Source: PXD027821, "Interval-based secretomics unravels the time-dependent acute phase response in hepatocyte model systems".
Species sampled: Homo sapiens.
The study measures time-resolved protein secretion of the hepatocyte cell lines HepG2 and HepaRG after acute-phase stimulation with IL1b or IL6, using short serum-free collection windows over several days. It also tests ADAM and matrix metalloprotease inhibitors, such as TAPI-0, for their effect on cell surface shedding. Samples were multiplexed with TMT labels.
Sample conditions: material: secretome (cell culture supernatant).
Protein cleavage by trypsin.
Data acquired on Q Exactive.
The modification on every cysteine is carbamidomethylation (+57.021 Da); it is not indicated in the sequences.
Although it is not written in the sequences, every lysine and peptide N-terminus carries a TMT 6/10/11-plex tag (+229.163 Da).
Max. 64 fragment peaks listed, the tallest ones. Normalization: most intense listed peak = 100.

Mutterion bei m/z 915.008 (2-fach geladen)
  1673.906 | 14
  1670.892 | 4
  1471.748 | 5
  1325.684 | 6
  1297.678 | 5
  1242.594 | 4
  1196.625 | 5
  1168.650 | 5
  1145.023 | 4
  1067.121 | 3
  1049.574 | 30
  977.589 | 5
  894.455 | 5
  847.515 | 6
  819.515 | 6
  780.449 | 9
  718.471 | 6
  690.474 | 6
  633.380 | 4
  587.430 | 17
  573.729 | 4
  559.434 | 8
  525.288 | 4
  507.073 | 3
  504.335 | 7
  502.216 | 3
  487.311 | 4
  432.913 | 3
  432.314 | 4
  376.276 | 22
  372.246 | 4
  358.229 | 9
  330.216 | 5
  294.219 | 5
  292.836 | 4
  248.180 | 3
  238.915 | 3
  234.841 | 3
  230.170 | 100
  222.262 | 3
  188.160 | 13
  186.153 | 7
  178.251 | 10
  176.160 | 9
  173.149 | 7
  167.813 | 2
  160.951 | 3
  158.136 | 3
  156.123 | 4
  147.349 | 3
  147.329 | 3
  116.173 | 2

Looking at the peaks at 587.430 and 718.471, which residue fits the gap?
For a gap of 131.041, the match is methionine (M), with residue mass 131.040.

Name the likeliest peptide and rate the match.
* KMESDFEQK - 99%

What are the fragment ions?
230.170 = cleaved tag; 1049.574 = b5+; 376.276 = y1+; 587.430 = b1+; 780.449 = y4+; 559.434 = a1+; 504.335 = y2+; 718.471 = b2+; 690.474 = a2+; 819.515 = a3+; 1325.684 = b7+; 847.515 = b3+; 525.288 = b5++; 633.380 = y3+; 487.311 = y2-NH3+; 1242.594 = y8+

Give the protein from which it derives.
Protein diaphanous homolog 1 (DIAPH1, O60610), residues 504 to 512.

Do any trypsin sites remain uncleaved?
1, on the C-terminal side of K1.

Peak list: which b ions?
b1, b2, b3, b5 and b7.